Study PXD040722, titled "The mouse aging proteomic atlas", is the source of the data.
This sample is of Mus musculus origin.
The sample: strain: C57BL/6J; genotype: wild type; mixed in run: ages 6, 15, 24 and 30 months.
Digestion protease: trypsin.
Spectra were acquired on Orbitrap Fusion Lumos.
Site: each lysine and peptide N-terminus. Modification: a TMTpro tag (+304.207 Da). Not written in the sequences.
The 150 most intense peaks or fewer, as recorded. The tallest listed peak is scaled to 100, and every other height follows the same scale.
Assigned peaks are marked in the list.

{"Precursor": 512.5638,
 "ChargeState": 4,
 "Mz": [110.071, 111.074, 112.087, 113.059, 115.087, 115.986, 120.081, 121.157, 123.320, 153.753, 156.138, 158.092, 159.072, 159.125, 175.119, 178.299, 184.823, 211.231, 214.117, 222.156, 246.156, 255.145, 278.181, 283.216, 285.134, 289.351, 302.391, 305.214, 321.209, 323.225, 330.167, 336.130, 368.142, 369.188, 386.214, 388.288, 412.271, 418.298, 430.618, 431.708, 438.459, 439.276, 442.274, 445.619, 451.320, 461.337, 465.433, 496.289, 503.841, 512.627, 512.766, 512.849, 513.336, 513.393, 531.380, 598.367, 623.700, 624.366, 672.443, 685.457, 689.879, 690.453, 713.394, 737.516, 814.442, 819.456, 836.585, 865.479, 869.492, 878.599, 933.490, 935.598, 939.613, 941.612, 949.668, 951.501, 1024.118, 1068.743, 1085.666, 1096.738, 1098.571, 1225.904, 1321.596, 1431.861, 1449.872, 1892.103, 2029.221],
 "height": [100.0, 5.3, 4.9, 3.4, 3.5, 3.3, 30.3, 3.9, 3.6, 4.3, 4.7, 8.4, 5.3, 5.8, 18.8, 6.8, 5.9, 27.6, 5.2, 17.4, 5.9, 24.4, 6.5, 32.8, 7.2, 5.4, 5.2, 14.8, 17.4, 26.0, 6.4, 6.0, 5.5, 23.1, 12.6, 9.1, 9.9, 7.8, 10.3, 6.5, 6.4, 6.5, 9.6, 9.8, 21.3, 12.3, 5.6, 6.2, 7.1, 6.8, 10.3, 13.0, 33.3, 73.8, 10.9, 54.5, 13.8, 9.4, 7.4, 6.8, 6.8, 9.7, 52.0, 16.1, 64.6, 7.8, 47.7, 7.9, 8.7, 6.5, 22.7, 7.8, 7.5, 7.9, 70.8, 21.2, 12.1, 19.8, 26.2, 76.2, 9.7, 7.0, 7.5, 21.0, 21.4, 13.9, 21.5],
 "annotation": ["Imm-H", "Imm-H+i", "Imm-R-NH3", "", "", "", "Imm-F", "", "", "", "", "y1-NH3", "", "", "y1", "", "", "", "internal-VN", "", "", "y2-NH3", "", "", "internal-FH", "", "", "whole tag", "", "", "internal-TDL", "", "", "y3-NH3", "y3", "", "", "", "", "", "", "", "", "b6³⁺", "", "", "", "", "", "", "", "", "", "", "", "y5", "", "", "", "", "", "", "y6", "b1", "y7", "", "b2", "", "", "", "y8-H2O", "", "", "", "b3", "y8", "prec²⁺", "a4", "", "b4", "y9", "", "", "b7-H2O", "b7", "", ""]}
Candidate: KVLFHTDLVNPR, 99%
Mods: only the fixed ones | Chemical formula: C82[13C]14H157N21[15N]4O23 | Calculated monoisotopic mass: 2046.2235 Da | Explained intensity: 54% | Bond coverage: 9 of 11 | Neutral mass: 2046.226 Da